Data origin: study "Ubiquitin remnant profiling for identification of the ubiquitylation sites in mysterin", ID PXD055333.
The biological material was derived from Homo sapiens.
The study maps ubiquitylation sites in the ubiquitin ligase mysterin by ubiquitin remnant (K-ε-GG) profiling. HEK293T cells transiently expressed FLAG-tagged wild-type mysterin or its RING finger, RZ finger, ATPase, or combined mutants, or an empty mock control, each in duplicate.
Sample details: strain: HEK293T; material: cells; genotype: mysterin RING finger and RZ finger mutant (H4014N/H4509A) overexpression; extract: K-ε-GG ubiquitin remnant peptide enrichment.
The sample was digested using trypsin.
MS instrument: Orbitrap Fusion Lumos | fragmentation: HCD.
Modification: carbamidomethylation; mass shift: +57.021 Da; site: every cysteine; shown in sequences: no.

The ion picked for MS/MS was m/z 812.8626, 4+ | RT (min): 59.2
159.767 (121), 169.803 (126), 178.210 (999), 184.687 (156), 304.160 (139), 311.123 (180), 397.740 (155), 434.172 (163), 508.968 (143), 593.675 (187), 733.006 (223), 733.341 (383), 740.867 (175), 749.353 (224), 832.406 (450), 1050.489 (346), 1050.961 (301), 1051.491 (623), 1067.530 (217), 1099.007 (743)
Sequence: CSDVSELSSSPPGPYHQEPYVCK(+114.04)PEER - tentative, 60%
What each peak is: 304.160: y2, 1050.489: y16^2+, 1099.007: y17^2+, 733.006: y17^3+, 733.341: y17^3+ isotope